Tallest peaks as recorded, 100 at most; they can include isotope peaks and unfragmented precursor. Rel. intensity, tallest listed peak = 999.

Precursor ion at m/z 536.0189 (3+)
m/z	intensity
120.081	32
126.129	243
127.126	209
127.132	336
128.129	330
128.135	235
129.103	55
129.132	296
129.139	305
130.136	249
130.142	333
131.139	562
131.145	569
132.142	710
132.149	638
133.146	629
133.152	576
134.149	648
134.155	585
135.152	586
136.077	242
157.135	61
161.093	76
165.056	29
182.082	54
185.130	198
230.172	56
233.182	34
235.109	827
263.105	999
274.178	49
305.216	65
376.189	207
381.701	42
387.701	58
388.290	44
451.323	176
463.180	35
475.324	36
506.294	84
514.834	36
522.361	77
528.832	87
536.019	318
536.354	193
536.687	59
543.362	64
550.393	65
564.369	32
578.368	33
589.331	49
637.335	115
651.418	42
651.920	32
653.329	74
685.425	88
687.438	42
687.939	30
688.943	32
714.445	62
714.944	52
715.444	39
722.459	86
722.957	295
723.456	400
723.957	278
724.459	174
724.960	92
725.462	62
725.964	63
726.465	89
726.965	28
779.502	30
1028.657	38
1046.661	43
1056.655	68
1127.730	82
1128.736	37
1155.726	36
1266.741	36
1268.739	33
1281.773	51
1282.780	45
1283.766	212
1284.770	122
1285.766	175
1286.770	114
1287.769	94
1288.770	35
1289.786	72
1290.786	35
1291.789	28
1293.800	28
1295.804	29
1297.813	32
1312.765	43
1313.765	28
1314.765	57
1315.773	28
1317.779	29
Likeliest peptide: (+304.21)-VRPVATQVK(+304.21)
Match confidence: probable, 90%
Next best: none close
PTMs: a TMTpro tag on the N-terminus and a TMTpro tag on K9
Calculated monoisotopic mass: 1605.0223 Da
Precursor mass error: +7.8 ppm
Share of listed intensity explained: 58%
Cleavages seen: 4 of 8
Protein: Treacle protein (Tcof1, O08784)
Location: 513-521
Taxon: Mus musculus
Identified fragments:
- 132.14: reporter
- 134.15: reporter
- 132.15: reporter
- 133.15: reporter
- 135.15: reporter
- 134.16: reporter
- 133.15: reporter
- 131.15: reporter
- 131.14: reporter
- 127.13: reporter
- 130.14: reporter
- 128.13: reporter
- 536.02: parent^3
- 129.14: reporter
- 129.13: reporter
- 130.14: reporter
- 126.13: reporter
- 128.14: reporter
- 127.13: reporter
- 536.35: parent^3 M+1
- 451.32: y1
- 528.83: b7^2
- 1127.73: a8
- 1056.66: b7
- 305.22: whole tag
- 550.39: y2
- 543.36: b2-NH3
- 536.69: parent^3 M+2
- 1046.66: y7
- 1028.66: y7-H2O
- 1128.74: a8 M+1
- 1155.73: b8
- 514.83: y7-H2O^2
- 578.37: b8^2
- 779.50: y4

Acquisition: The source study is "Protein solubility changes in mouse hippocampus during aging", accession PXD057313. The biological material was derived from Mus musculus. Sample details: run type: fraction series; material: hippocampus; fraction: 8. Proteolysis was carried out with trypsin. Run on Orbitrap Exploris 480, fragmented with HCD.